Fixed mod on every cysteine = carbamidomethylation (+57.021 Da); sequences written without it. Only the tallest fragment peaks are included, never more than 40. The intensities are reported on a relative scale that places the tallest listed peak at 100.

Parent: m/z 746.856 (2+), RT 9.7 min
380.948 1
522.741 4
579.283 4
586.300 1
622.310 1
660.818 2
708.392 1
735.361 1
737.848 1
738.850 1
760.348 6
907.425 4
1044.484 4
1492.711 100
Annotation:
m/z 1492.711: parent
m/z 760.348: y6
m/z 579.283: y9(2+)
m/z 1044.484: y8
m/z 907.425: y7
m/z 522.741: y8(2+)
m/z 660.818: y10(2+)
m/z 586.300: b5
m/z 737.848: parent-18(2+)
Proposed sequence: TAYLHFN[Deamidated]ENVQR
Conf.: 0.35
Runners-up: TAYLHFNEN[Deamidated]VQR [0.35]; TAYLHFNENVQ[Deamidated]R [0.20]

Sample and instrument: The peptides come from proteins digested with trypsin. Peptides were fragmented with CID and the spectra were recorded on timsTOF Pro.